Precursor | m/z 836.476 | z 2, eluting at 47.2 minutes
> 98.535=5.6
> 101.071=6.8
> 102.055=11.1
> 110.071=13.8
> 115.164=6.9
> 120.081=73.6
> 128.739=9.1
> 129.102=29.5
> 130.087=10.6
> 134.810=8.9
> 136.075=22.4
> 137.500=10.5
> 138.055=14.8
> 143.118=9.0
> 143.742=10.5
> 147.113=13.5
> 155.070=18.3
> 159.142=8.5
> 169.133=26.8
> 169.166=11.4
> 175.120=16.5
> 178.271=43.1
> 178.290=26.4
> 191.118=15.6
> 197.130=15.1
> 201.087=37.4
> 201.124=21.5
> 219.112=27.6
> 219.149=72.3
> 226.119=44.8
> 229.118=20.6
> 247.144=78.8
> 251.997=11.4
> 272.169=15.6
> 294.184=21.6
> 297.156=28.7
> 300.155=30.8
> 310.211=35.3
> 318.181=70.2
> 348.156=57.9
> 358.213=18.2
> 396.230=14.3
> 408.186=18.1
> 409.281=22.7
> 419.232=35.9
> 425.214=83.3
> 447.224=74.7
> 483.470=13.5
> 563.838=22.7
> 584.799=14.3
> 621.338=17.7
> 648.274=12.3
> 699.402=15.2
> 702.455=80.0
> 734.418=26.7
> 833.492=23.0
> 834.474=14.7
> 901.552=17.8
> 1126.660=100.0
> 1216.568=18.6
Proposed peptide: VFAEVPQAQPVLVFK
Estimated confidence: 99%
Could also be: none
Chemical formula: C81H126N18O20
Theoretical neutral mass: 1670.9396 Da
Bonds covered: 8 of 14
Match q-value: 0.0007
Source protein: Aspartate aminotransferase, cytoplasmic (GOT1, P17174)
Precursor neutral mass: 1670.937 Da
Cleavage: one end was not made by the enzyme
Residues whose order the peaks leave open: V1-F2, P6-Q7, A8-Q9, P10-V13
Annotation: 101.071: imm(Q); 102.055: imm(E); 120.081: imm(F); 129.102: y1-H2O; 130.087: y1-NH3; 147.113: y1; 219.149: a2; 247.144: b2; 294.184: y2; 297.156: int(PQA); 300.155: int(AEV); 310.211: int(PVL); 318.181: b3; 348.156: int(FAE); 409.281: int(PVLV); 419.232: a4; 425.214: int(PQAQ); 447.224: b4; 563.838: y10²⁺; 621.338: int(PQAQPV); 702.455: y6; 901.552: y8; 1126.660: y10

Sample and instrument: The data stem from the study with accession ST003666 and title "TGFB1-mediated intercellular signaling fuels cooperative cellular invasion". The material is from Homo sapiens. Conditioned media from leader and follower cultures; label-free LC-MS/MS proteomics on Orbitrap Fusion Lumos, searched against human UniProtKB/Swiss-Prot. Experimental condition: material: conditioned medium; strain: follower subpopulation. The digesting enzyme was trypsin. MS2 spectra: HCD, acquired on Thermo Orbitrap Fusion Lumos Tribrid.